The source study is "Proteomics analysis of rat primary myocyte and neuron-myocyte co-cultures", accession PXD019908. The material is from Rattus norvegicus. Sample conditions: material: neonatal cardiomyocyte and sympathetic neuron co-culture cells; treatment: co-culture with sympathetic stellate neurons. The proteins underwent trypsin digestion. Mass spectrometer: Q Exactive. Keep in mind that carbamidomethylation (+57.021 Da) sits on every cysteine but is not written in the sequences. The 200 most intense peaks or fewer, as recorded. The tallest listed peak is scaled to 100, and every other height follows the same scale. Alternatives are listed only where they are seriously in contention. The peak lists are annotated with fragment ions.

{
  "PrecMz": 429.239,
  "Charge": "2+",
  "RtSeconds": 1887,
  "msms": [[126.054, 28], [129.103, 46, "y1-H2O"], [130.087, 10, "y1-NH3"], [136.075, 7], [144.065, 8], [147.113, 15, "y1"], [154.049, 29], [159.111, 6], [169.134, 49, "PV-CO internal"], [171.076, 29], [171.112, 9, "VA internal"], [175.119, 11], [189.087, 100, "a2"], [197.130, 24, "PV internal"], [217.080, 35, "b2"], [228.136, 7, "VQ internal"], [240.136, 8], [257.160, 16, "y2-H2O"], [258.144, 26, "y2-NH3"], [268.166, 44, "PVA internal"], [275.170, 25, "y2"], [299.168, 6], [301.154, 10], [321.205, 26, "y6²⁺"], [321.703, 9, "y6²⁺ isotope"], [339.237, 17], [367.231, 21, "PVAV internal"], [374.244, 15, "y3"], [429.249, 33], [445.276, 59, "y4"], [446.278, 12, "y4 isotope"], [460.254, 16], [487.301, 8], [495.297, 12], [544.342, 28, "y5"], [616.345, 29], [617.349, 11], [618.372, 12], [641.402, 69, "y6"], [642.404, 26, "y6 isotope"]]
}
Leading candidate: SEPVAVQK - 0.99
Calculated mass: 856.4654 Da | Intensity explained: 70% | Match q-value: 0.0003 | Neutral mass: 856.463 Da | Order not shown by the fragments: S1-E2